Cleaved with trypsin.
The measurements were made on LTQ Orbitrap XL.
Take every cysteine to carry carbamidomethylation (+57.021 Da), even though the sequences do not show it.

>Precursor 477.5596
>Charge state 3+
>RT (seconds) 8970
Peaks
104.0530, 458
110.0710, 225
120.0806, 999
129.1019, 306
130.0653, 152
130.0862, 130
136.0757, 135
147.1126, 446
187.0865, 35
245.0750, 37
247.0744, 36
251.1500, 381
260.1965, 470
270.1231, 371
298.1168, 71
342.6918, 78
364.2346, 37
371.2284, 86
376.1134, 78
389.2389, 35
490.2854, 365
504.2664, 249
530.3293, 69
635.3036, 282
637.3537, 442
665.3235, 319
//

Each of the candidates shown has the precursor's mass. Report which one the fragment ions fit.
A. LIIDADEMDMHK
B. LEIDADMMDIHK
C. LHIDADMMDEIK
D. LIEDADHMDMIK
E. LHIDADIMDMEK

C

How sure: 0.99
Peak assignments:
ion	m/z
y1	147.11
y2	260.20
y3	389.24
y4	504.27
y5	635.30
b2	251.15
b3	364.23
b6	665.32
y1-H2O	129.10
y1-NH3	130.09
y3-H2O	371.23
int DE	245.08
int DM	247.07
imm M	104.05
imm H	110.07